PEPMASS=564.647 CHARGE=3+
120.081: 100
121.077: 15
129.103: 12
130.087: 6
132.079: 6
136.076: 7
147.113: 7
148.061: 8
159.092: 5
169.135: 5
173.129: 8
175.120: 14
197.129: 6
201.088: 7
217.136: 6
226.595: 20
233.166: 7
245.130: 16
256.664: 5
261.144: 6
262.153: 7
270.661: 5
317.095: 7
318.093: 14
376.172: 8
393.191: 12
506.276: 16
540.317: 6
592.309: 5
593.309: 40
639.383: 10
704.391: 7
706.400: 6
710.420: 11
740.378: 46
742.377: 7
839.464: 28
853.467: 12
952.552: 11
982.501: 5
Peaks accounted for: F immonium at 120.081, y6 at 740.378, y5 at 593.309, b8 at 839.464, y4 at 506.276, y4-17^2+ at 245.130, y1 at 175.120, y3 at 393.191, y7 at 853.467, b9 at 952.552, b7 at 710.420, b6 at 639.383, y3-17 at 376.172, y2 at 262.153, internal AE at 201.088, internal PV at 197.129, b5 at 540.317, b5^2+ at 270.661, internal PV-28 at 169.135, y8 at 982.501
Candidates, best first:
* KTNPVVAEIFSLMSR 0.99
Modifications: none; Formula: C75H126N20O22S; Matched intensity: 69%; Bond coverage: 10 of 14; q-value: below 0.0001; Protein: Magnesium-protoporphyrin IX monomethyl ester [oxidative] cyclase, chloroplastic (CRD1, Q9M591); Organism: Arabidopsis thaliana; Precursor neutral mass: 1690.919 Da

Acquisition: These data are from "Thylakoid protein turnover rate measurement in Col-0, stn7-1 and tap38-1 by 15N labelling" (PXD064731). This sample is of Arabidopsis thaliana origin. Enzyme: trypsin. These are HCD spectra acquired on Orbitrap Exploris 240.